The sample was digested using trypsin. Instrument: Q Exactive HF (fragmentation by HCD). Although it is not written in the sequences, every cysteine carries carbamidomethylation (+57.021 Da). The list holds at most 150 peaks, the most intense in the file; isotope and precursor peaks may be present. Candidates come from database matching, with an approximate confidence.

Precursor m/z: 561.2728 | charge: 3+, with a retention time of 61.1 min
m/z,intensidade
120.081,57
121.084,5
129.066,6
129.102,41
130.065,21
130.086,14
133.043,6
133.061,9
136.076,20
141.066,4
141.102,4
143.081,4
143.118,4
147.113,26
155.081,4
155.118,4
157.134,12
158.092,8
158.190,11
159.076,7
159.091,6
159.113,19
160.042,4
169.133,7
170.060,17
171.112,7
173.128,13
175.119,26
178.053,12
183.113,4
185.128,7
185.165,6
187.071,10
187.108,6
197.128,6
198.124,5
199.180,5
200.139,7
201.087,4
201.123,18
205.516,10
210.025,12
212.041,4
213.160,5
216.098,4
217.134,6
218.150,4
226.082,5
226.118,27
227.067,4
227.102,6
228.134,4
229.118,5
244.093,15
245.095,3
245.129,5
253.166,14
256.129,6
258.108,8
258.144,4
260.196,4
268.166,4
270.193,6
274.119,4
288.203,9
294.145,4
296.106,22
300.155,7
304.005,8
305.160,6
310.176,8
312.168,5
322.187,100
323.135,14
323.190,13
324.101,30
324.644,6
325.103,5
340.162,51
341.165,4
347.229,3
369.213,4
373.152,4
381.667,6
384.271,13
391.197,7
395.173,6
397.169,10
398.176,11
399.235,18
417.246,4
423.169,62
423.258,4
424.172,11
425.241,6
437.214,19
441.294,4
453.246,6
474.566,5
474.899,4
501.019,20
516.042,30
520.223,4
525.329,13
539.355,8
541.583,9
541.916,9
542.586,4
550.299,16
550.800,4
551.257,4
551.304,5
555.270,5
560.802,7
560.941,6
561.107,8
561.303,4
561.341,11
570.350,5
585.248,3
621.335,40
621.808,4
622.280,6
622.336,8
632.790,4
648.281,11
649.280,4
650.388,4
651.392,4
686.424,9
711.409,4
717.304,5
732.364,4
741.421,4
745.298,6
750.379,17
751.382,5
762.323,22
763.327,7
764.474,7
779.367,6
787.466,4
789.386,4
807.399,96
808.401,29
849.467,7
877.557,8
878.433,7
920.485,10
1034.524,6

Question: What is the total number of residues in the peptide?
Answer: The peptide is 14 residues long.

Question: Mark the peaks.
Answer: 175.119 [y1] | 322.187 [y2] | 437.214 [y3] | 550.299 [y4] | 621.335 [y5] | 750.379 [y6] | 807.399 [y7] | 920.485 [y8] | 1034.524 [y9] | 324.101 [b2] | 423.169 [b3] | 520.223 [b4] | 648.281 [b5] | 762.323 [b6] | 158.092 [y1-NH3] | 305.160 [y2-NH3] | 732.364 [y6-H2O] | 789.386 [y7-H2O] | 621.808 [y11-NH3++] | 745.298 [b6-NH3] | 133.043 [a1] | 296.106 [a2] | 395.173 [a3] | 555.270 [p-H2O+++] | 143.118 [internal LG-CO] | 157.134 [internal AL-CO] | 159.076 [internal GE-CO] | 169.133 [internal VP-CO] | 171.112 [internal LG] | 185.128 [internal AL] | 187.071 [internal GE] | 197.128 [internal VP] | 198.124 [internal PQ-CO] | 200.139 [internal NL-CO] | 201.087 [internal EA] | 201.123 [internal LD-CO] | 226.118 [internal PQ] | 228.134 [internal NL] | 229.118 [internal LD] | 258.108 [internal GEA] | 300.155 [internal LGE] | 340.162 [internal PQN] | 453.246 [internal PQNL] | 120.081 [immonium F] | 136.076 [immonium Y] | 121.084 [immonium F iso1] | 323.190 [y2 iso1] | 325.103 [b2 iso1] | 341.165 [internal PQN iso1] | 424.172 [b3 iso1] | 551.304 [y4 iso1] | 622.336 [y5 iso1] | 649.280 [b5 iso1] | 751.382 [y6 iso1] | 763.327 [b6 iso1] | 808.401 [y7 iso1]

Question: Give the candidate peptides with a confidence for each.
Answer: CYVPQNLGEALDFR (confident)

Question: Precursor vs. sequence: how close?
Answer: theoretical_mz=561.2716; error=+2.1 ppm.

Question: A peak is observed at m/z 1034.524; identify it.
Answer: The peak at m/z 1034.524 is assigned to y9, which represents the last 9 residues (NLGEALDFR), charge 1+.